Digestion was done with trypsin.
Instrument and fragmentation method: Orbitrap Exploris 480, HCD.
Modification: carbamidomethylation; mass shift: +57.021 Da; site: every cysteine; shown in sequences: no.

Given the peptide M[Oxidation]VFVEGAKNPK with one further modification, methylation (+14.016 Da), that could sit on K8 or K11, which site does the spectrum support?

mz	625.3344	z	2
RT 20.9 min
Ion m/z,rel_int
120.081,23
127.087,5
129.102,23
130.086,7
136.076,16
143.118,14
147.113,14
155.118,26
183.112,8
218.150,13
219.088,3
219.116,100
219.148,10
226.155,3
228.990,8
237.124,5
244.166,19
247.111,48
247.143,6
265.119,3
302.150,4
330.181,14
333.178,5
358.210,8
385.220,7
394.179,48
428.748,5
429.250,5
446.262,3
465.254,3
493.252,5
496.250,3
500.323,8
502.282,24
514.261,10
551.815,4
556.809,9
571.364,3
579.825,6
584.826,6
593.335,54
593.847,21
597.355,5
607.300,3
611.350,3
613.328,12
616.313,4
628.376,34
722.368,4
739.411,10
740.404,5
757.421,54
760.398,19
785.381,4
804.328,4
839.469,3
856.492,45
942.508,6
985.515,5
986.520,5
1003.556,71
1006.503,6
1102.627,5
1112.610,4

Putting the modification on K8 matches y1 at 147.113, y2 at 244.166 and y3 at 358.210; putting it on K11 does not. The modification is on K8: M[Oxidation]VFVEGAK[Methyl]NPK.

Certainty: highly likely
Peak identities:
a2 219.116
y9 1003.556
precursor-CH4SO++ 593.335
y7 757.421
b2 247.111
b3 394.179
y8 856.492
y6 628.376
y9++ 502.282
immonium F 120.081
y1-H2O 129.102
y2 244.166
y1 147.113
b3-CH4SO 330.181
VF-CO internal 219.148
y7-H2O 739.411
b2-CH4SO 183.112
y4 500.323
y3 358.210
y1-NH3 130.086
GAK[Methyl]N internal 385.220
b9 1006.503
b9-CH4SO 942.508
VF internal 247.143
b4 493.252
y10 1102.627
y9-NH3 986.520
b4-CH4SO 429.250
y8++ 428.748
y7-NH3 740.404
y10++ 551.815
y2-H2O 226.155
a4 465.254
y6-NH3 611.350
y5 571.364
y8-NH3 839.469